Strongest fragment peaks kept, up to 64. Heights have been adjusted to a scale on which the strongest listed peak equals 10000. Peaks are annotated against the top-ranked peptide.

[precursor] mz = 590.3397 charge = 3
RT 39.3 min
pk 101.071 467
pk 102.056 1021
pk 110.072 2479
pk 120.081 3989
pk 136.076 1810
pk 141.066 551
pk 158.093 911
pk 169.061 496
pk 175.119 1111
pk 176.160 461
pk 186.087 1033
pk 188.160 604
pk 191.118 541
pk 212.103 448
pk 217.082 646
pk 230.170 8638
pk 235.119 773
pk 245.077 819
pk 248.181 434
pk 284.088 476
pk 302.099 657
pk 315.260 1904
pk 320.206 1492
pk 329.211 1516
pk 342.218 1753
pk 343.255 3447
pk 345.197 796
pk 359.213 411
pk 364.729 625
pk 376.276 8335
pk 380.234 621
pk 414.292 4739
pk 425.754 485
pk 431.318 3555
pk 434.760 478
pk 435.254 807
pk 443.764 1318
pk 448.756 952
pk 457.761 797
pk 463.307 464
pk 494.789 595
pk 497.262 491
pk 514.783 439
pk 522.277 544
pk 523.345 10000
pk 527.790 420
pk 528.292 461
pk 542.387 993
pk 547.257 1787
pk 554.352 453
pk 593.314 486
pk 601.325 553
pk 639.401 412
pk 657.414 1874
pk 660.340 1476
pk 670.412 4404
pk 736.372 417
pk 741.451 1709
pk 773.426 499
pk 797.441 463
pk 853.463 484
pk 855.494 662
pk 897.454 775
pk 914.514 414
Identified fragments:
* 376.28 = y1
* 523.35 = y2
* 670.41 = y3
* 741.45 = y4
* 855.49 = y5
* 542.39 = b3
* 657.41 = b4
* 329.21 = b4 2+
* 914.51 = b7
* 457.76 = b7 2+
* 514.78 = b8 2+
* 639.40 = b4-H2O
* 320.21 = b4-H2O 2+
* 448.76 = b7-H2O 2+
* 158.09 = internal AN-CO
* 186.09 = internal AN
* 217.08 = internal DE-CO
* 245.08 = internal DE
* 284.09 = internal DEG-H2O
* 302.10 = internal DEG
* 102.06 = E immonium
* 120.08 = F immonium
* 230.17 = cleaved tag
Possible identities:
#1 IAK(+229.16)DEGANAFFK(+229.16) | 99%
Modifications: a TMT 6/10/11-plex tag on K3 and a TMT 6/10/11-plex tag on K12
Formula: C76[13C]8H131N17[15N]2O22
Monoisotopic mass: 1767.9925 Da
Explained intensity: 56%
Bonds covered: 7 of 11
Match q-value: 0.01
Taxon: Mus musculus
Observed mass: 1767.997 Da

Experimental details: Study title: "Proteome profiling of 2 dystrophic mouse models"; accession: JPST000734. The sample was taken from Mus musculus. Conditions of this sample: strain: C57BL/6 background; material: tibialis anterior muscle; health: mixed: healthy and Duchenne muscular dystrophy models; multiplexed genotypes: wild type, mdx, mdx52 (3 mice each); fraction: IEF fraction 39. The proteins were cleaved with trypsin. Measured on Q Exactive (HCD).